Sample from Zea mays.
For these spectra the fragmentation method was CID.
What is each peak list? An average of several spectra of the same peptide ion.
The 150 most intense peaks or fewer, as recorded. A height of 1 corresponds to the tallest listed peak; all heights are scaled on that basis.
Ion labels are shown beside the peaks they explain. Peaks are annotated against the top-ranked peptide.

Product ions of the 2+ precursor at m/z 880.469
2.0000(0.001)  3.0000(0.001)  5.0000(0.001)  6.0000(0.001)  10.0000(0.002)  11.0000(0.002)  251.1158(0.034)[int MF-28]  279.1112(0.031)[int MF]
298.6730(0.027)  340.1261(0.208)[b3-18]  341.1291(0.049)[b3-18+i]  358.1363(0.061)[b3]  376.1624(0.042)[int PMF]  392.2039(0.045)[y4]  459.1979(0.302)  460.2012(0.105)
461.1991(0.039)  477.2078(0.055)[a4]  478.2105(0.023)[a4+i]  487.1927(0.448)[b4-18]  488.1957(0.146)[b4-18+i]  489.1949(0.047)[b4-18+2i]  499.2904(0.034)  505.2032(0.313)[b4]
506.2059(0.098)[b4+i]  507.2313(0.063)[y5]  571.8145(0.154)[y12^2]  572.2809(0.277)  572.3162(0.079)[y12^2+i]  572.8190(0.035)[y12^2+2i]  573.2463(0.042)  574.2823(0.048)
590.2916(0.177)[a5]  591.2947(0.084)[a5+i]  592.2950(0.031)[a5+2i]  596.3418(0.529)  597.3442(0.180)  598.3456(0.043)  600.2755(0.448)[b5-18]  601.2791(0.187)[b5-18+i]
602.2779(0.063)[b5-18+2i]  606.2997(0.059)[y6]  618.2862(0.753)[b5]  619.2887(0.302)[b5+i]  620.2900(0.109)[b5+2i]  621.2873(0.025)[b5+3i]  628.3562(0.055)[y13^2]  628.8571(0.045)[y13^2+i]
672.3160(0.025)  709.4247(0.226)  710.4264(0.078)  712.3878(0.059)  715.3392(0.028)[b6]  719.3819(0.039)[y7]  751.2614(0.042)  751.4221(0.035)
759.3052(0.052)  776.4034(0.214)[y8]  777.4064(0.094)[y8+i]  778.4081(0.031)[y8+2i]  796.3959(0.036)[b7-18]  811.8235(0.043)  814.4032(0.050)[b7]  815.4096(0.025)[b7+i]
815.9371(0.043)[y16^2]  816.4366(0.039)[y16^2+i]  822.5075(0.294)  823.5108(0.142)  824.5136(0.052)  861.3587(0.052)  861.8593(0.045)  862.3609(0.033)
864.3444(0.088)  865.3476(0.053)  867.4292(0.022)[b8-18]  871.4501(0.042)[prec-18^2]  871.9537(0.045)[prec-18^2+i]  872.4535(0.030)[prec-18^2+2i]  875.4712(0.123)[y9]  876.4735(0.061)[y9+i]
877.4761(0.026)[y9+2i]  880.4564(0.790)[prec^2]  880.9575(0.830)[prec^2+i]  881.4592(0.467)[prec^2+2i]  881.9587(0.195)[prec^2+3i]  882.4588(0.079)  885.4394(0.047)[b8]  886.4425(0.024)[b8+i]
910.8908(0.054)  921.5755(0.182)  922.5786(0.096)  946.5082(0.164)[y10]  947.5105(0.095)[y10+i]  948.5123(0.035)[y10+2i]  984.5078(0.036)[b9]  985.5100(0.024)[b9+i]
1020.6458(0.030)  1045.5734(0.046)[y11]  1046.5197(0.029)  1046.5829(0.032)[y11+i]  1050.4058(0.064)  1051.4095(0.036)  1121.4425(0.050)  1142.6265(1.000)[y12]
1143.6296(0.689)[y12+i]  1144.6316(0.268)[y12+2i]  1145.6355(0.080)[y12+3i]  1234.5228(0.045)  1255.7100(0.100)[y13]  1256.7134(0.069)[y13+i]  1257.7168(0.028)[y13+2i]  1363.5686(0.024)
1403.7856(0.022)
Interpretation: EPMFIPVAVGLVDSTGK 0.99
Chemical formula: C80H130N18O24S
Calculated monoisotopic mass: 1758.9226 Da
Explained intensity: 74%
Bond coverage: 12 of 16
Order not shown by the fragments: P2-M3, S14-K17